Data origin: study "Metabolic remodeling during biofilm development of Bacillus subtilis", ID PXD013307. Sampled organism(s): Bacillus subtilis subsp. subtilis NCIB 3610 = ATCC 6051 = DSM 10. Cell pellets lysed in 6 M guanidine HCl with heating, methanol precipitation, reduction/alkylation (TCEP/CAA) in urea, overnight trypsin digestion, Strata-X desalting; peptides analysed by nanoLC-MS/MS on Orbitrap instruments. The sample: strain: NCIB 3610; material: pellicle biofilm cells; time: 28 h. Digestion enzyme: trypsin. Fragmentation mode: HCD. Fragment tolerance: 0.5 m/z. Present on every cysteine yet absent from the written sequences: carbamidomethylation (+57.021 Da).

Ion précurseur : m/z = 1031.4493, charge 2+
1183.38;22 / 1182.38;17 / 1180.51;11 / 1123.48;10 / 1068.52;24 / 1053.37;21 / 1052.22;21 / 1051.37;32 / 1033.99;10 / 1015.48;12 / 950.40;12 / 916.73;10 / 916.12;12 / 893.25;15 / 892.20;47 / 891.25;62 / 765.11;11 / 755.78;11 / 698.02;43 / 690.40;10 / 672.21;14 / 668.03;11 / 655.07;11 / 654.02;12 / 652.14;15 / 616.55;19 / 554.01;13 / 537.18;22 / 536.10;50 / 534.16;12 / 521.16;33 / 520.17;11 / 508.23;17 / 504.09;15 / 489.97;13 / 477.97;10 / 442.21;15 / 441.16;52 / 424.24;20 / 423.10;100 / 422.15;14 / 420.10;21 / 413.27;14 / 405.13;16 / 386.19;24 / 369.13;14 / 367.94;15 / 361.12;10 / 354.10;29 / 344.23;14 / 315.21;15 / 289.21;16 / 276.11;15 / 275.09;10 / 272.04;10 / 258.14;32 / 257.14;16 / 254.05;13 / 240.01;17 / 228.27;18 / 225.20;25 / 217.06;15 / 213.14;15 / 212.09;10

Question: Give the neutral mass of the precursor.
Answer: 2060.884 Da, where the mass equals 2 times (m/z − 1.00728).

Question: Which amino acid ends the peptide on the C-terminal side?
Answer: R (arginine).

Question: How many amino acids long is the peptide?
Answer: It has 17 residues.

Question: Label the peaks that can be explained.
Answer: 423.10 = b4-H2O+; 891.25 = y7+; 441.16 = b4+; 536.10 = b5-H2O+; 698.02 = y11++; 521.16 = y4+; 1051.37 = y8+; 354.10 = b3+; 225.20 = b2+; 420.10 = y3+; 1052.22 = y8+ isotope; 424.24 = b4-H2O+ isotope; 1182.38 = y9+; 289.21 = y2+; 442.21 = b4+ isotope; 272.04 = y2-NH3+

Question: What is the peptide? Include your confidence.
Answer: (-17.03)-QIESLNPDMCPCLTMNR (firm)

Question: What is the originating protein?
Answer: Quinolinate synthase (nadA, Q9KWZ1), residues 309 to 325.

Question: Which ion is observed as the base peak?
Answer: Ion b4-H2O+ is the peak at m/z 423.10: the first 4 residues (QIES), charge 1+ after loss of water.

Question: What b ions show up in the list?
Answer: b2, b3 and b4.